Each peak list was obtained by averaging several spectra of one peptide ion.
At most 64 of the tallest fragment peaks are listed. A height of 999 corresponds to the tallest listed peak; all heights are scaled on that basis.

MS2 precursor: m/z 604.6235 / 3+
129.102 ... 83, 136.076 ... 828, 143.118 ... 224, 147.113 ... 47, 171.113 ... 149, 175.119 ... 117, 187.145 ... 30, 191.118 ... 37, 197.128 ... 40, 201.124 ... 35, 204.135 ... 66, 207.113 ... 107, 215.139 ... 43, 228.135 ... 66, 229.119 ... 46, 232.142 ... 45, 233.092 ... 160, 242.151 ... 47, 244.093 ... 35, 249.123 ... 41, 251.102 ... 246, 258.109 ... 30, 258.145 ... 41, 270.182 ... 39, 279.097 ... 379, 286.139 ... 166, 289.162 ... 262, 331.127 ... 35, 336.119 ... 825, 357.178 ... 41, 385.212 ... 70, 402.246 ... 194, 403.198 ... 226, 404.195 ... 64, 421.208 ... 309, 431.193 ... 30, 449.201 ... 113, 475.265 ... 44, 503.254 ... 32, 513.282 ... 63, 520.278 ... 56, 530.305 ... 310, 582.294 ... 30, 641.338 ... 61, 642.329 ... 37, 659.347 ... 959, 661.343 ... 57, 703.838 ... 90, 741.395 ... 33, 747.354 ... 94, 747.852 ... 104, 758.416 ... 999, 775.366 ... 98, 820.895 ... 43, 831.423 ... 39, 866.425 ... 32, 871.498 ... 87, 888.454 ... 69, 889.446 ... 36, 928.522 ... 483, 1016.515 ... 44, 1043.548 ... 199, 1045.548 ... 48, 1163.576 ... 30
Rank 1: VAF[Deamidated]SGGEFQLNADRDGK
Confidence: good
Calculated monoisotopic mass: 1810.8486 Da
Share of listed intensity explained: 13%
Cleavages seen: 10 of 16
Protein: Protein YdgA (ydgA, P77804)
Species: Escherichia coli
Peak annotations: 147.113 y1, 204.135 y2, 475.265 y4, 775.366 y7, 888.454 y8, 1016.515 y9, 1163.576 y10, 582.294 y10^2, 703.838 y13^2, 171.113 b2, 747.354 b14^2, 129.102 y1-H2O, 143.118 a2, 747.852 b14^2+i, 889.446 y8+i

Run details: Taxonomy: Escherichia coli. The data were collected using HCD fragmentation.